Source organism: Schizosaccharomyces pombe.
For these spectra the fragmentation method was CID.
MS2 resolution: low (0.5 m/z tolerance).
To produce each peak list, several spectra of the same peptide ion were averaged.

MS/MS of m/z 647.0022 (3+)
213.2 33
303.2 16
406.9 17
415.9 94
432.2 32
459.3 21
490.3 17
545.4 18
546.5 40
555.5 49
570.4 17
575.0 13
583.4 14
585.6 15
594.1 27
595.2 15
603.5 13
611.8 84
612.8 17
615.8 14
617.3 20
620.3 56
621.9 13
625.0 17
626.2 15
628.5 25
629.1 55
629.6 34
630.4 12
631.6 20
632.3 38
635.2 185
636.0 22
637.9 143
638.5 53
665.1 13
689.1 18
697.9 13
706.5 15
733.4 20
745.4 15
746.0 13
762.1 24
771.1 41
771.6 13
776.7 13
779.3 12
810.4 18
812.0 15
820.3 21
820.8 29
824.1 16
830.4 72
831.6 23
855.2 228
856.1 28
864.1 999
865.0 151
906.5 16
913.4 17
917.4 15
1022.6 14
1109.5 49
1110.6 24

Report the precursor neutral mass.
Computed: 1937.985 Da. Method: (m/z − 1.00728) × 3.

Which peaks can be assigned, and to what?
[(432.2, "y3"), (632.3, "y5"), (830.4, "y7"), (415.9, "y7++"), (459.3, "y8++"), (637.9, "y11++"), (771.1, "y13++"), (820.3, "y14++"), (864.1, "y15++"), (213.2, "b2"), (1109.5, "b10"), (555.5, "b10++"), (855.2, "y15-H2O++ or y15-NH3++"), (831.6, "y7 isotope"), (1110.6, "b10 isotope")]

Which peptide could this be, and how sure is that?
LVSVEHPPYSPTSIEQR [0.99]

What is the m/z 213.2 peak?
m/z 213.2 represents b2, namely the first 2 residues (LV), charge 1+.